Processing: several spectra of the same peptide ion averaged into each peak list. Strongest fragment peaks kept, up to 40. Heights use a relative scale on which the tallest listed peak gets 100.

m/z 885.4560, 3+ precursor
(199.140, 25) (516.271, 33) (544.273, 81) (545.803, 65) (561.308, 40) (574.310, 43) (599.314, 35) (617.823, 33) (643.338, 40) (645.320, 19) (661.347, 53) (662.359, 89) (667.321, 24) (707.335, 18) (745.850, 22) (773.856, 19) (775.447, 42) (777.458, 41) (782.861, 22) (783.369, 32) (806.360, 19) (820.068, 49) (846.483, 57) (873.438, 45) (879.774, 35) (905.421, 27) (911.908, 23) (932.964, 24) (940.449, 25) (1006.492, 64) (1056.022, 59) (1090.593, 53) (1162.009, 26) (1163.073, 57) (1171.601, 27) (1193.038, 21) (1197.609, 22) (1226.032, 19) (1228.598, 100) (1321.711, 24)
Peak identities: 561.308: y(5)+ | 662.359: y(6)+ | 775.447: y(7)+ | 846.483: y(8)+ | 1090.593: y(10)+ | 545.803: y(10)++ | 574.310: y(11)++ | 617.823: y(12)++ | 661.347: y(13)++ | 1006.492: y(18)++ | 1056.022: y(19)++ | 1163.073: y(21)++ | 1228.598: y(22)++ | 199.140: b(2)+ | 544.273: b(5)+ | 643.338: b(6)+ | 667.321: b(11)++ | 782.861: b(14)++ | 940.449: b(17)++ | 645.320: y(6)-NH3+ | 745.850: b(13)-NH3++ | 773.856: b(14)-H2O++ | 516.271: a(5)+ | 879.774: p-NH3+++ | 783.369: b(14)++ M+1
Match: VVMDVVYNHLYSSGPFAITSVLDK, 99%
Mods: none
Formula: C122H188N28O36S
Calculated mass: 2653.3462 Da
Explained intensity: 73%

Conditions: organism=Zea mays. Fragmentation | CID.